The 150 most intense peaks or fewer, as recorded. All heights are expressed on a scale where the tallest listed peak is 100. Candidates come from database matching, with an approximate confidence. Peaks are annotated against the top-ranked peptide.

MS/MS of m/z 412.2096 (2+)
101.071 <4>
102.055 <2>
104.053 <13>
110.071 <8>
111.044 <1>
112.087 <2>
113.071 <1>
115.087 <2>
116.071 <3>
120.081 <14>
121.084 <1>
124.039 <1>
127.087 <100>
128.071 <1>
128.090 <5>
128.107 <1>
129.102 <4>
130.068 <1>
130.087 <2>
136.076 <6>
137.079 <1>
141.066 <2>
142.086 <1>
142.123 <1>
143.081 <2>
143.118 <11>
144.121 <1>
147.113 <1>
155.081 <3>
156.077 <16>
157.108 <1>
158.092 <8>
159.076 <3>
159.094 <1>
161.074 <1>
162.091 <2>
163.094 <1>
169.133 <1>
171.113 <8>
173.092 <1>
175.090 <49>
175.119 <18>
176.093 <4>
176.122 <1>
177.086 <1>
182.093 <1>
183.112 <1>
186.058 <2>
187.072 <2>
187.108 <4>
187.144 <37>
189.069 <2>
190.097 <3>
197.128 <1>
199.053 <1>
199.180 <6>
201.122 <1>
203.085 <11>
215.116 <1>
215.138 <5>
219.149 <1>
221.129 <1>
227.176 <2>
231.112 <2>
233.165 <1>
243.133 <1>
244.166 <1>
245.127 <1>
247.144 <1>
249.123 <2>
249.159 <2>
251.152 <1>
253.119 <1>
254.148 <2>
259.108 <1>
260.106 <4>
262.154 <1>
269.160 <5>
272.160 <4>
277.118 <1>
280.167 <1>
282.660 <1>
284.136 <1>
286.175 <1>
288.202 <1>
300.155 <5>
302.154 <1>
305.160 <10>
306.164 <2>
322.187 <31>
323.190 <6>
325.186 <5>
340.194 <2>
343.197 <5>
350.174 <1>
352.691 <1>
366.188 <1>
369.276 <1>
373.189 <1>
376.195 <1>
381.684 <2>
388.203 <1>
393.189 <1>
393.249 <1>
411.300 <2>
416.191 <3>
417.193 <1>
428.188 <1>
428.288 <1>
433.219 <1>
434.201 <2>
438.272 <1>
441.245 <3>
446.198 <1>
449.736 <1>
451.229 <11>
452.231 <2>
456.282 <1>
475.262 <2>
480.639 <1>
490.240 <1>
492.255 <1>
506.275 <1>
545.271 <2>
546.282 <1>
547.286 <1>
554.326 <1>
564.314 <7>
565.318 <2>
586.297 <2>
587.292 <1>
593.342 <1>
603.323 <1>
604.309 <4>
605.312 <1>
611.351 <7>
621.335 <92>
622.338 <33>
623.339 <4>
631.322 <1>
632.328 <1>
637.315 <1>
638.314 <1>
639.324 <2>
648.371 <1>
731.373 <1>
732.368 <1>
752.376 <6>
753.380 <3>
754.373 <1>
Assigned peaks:
imm E	102.055
imm M	104.053
imm R-NH3	112.087
imm F	120.081
imm F isotope	121.084
internal-GL-CO	143.118
internal-GL-CO isotope	144.121
y1-H2O	157.108
y1-NH3	158.092
y1-NH3 isotope	159.094
internal-MG-CO	161.074
internal-GL	171.113
a2	175.090
y1	175.119
a2 isotope	176.093
y1 isotope	176.122
internal-MG	189.069
b2	203.085
internal-LE-CO	215.138
internal-LE	243.133
internal-EF-CO	249.123
internal-EF-H2O	259.108
b3	260.106
internal-EF	277.118
y4(2+)	282.660
internal-GLE	300.155
internal-MGL	302.154
y2-NH3	305.160
y2-NH3 isotope	306.164
y2	322.187
y2 isotope	323.190
b4	373.189
y3-H2O	433.219
y3-NH3	434.201
y3	451.229
y3 isotope	452.231
y4-NH3	547.286
y4	564.314
y4 isotope	565.318
y5-H2O	603.323
y5-NH3	604.309
y5-NH3 isotope	605.312
y5	621.335
y5 isotope	622.338
y5 2nd isotope	623.339
y6	752.376
y6 isotope	753.380
Call: AMGLEFR
Probability: 99%
Runners-up: none
Mods: none
Elemental formula: C36H58N10O10S
Calculated mass: 822.4058 Da
Intensity explained: 55%
Organism: Drosophila melanogaster
Measured neutral mass: 822.405 Da
Peptide ends: one end was not made by the enzyme
Residues whose order the peaks leave open: none

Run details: The analysed material came from Drosophila melanogaster. Protease: trypsin. Instrument and fragmentation method: Q Exactive, HCD.